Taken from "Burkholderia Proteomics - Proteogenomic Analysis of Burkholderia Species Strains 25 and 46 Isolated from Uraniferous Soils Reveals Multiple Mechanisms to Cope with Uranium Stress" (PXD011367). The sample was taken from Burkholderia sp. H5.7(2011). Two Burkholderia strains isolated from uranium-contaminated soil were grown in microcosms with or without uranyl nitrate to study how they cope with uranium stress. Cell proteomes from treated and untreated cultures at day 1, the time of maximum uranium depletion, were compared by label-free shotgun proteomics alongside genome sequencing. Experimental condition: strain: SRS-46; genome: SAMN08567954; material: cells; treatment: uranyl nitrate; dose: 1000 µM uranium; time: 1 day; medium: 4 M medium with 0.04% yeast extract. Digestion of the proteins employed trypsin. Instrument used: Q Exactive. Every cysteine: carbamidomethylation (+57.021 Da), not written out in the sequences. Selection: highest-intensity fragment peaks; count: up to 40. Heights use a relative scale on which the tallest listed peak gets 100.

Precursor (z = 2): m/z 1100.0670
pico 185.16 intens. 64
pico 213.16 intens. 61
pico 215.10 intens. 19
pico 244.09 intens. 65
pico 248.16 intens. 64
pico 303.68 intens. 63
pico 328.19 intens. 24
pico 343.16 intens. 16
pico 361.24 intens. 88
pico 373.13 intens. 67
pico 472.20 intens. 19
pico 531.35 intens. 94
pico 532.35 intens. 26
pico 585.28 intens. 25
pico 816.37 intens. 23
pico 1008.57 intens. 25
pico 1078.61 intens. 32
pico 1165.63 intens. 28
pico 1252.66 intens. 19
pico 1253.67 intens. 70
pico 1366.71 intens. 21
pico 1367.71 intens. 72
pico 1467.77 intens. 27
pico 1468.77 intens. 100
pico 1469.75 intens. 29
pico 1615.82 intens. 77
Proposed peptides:
#1 IVDQEFTNSSATDFLGILTK (near certain, 99%)
Modified residues: none; Molecular formula: C98H155N23O34; Error: +4.0 ppm; Share of listed intensity explained: 62%; Cleavages seen: 11 of 19; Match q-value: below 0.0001; Neutral mass: 2198.119 Da
Labelled peaks: 185.16 -> a2, 213.16 -> b2, 215.10 -> VD internal, 244.09 -> DQ internal, 248.16 -> y2, 328.19 -> b3, 343.16 -> VDQ internal, 361.24 -> y3, 373.13 -> DQE internal, 472.20 -> VDQE internal, 531.35 -> y5, 585.28 -> b5, 816.37 -> b7-NH3, 1078.61 -> y10, 1165.63 -> y11, 1252.66 -> y12, 1366.71 -> y13, 1467.77 -> y14